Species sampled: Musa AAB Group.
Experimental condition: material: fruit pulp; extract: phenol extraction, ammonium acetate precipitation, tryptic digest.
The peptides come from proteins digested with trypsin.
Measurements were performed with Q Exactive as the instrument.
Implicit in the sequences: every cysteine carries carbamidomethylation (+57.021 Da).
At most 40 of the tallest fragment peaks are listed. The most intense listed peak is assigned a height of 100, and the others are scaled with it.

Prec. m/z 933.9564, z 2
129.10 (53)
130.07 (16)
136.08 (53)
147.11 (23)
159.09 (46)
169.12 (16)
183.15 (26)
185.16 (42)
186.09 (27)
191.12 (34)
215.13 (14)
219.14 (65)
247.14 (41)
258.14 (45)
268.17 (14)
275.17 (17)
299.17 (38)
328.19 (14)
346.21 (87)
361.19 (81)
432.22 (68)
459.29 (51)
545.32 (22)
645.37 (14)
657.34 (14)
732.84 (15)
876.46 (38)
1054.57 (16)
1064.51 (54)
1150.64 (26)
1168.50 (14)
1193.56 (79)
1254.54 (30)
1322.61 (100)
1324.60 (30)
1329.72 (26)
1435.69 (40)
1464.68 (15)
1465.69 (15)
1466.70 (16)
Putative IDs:
  FVNALEEMGGSSWLAQK: almost certain
Precursor error: +0.0 ppm
Observed mass: 1865.898 Da
Labelled peaks:
y1 147.11
y2 275.17
y3 346.21
y4 459.29
y5 645.37
y8 876.46
y10 1064.51
y11 1193.56
y12 1322.61
y13 1435.69
b2 247.14
b3 361.19
b4 432.22
y1-H2O 129.10
y2-NH3 258.14
internal NA 186.09
internal NAL 299.17
W immonium 159.09